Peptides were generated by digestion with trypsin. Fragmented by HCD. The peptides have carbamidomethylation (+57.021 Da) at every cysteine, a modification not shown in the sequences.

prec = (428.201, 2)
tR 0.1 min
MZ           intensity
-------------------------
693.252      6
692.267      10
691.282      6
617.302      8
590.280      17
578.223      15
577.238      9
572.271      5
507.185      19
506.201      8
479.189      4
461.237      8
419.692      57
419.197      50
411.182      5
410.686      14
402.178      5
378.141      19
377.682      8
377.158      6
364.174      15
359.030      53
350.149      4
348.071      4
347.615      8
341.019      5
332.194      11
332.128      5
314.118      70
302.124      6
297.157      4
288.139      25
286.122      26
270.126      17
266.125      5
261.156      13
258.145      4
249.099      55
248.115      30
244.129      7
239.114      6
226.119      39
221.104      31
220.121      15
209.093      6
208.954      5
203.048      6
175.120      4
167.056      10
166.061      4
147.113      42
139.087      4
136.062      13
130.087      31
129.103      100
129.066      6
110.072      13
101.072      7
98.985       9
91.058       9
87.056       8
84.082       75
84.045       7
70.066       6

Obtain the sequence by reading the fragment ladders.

Precursor record: m/z 428.201 | charge 2+ | neutral mass 854.387 Da.

y series (read from the C-terminus; start 19.018, water plus a proton):
y1 147.113: +128.095 = K
y2 261.156: +114.043 = N
y3 332.194: +71.038 = A
y4 461.237: +129.043 = E
y5 590.280: +129.043 = E
Gap from the last y ion to MH+: 265.11 = tentatively H + Q, order unknown

That gives [265.11]EEANK; these steps do not settle the rest.

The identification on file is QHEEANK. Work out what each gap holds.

QH weighs 265.117, for the gap of 265.11.
Its calculated mass is 854.388 Da, and the precursor gives 854.387.

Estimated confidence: 99%
Annotation:
- imm(E-H2O), 84.045
- imm(K-NH3), 84.082
- imm(N), 87.056
- a1, 101.072
- imm(H), 110.072
- y1-H2O, 129.103
- y1-NH3, 130.087
- y1, 147.113
- y2-NH3, 244.129
- b2-H2O, 248.115
- b2-NH3, 249.099
- y2, 261.156
- b2, 266.125
- y3, 332.194
- y6(2+), 364.174
- b3-H2O, 377.158
- b3-NH3, 378.141
- parent-H2O(2+), 419.197
- parent-NH3(2+), 419.692
- y4, 461.237
- b4-H2O, 506.201
- b4-NH3, 507.185
- y5-H2O, 572.271
- b5-H2O, 577.238
- b5-NH3, 578.223
- y5, 590.280
- b6-H2O, 691.282
- b6-NH3, 692.267